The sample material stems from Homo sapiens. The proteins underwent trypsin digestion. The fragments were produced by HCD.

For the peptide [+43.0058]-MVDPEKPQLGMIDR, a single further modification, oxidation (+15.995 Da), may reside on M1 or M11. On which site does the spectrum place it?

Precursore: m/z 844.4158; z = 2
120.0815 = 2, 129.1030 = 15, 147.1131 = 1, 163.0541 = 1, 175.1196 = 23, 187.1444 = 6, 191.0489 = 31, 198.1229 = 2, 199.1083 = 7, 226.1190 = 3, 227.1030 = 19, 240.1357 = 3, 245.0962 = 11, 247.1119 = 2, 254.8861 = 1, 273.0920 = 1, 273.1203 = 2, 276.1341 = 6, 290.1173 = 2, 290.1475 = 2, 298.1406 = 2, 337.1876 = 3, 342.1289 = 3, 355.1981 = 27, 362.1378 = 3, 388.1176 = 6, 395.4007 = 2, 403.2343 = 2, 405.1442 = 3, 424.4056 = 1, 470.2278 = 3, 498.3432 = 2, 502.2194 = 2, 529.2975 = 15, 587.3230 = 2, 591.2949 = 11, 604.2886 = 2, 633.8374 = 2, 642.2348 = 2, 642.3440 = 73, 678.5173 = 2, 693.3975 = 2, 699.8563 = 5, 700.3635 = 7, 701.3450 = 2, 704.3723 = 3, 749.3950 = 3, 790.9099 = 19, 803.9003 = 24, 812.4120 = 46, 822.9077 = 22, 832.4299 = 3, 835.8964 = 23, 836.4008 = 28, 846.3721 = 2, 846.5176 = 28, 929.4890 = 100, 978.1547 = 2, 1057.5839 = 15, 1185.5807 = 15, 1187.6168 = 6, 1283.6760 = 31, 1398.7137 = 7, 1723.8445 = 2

[+43.0058]-M[+15.9949]VDPEKPQLGMIDR, modified at M1. The signal assigned to y11++ at 642.3440, y8 at 929.4890 and y11 at 1283.6760 is compatible with M1 and not with M11.

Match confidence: confident
Peaks accounted for:
a1	163.0541
y1	175.1196
b1	191.0489
internal PE-CO	199.1083
b2-CH4SO	226.1190
internal PE	227.1030
y2-NH3	273.1203
b2	290.1173
y2	290.1475
internal PEK-H2O	337.1876
internal DPE	342.1289
internal PEK	355.1981
y3	403.2343
b3	405.1442
internal DPEK	470.2278
y9++	529.2975
y5	591.2949
y11-NH3++	633.8374
y11++	642.3440
internal PEKPQL	693.3975
y12++	699.8563
y12++ iso1	700.3635
y6	704.3723
y13++	749.3950
parent-CH4SO++	812.4120
y7	832.4299
parent-NH3++	835.8964
parent-NH3++ iso1	836.4008
y8	929.4890
y9	1057.5839
y11	1283.6760
y12	1398.7137